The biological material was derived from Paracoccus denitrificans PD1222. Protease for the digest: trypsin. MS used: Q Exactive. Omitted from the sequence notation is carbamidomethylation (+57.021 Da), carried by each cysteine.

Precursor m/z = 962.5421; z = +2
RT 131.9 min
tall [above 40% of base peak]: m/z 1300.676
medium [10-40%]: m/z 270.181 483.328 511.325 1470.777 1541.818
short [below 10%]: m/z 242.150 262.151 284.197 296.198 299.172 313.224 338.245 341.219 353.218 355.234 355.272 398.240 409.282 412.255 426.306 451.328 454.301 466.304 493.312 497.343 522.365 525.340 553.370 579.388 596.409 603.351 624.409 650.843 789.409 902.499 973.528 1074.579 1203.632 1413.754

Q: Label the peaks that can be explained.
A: 262.151 = y2 +SR; 603.351 = y5 +VLE; 789.409 = y7 +GE; 902.499 = y8 +I; 973.528 = y9 +A; 1074.579 = y10 +T; 1203.632 = y11 +E; 1300.676 = y12 +P; 650.843 = y12^2+; 1413.754 = y13 +L; 1470.777 = y14 +G; 1541.818 = y15 +A; 270.181 = b3 +VGL; 454.301 = b5 +LA; 511.325 = b6 +G; 624.409 = b7 +L; 493.312 = b6-H2O; 426.306 = a5; 483.328 = a6; 242.150 = internal LAG; 284.197 = internal GLL; 355.234 = internal GLLA

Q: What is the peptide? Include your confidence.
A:
1) VGLLAGLPETAIGEVLESR, 99%

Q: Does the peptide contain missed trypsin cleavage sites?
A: No, none.

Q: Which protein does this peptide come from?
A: Phosphoserine phosphatase (Pden_0812, A1B080), residues 128 to 146.

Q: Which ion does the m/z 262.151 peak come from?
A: m/z 262.151 represents y2, namely the last 2 residues (SR), charge 1+.

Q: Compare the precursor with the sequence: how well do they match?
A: m/z calculated: 962.5411. Resulting error: +1.0 ppm.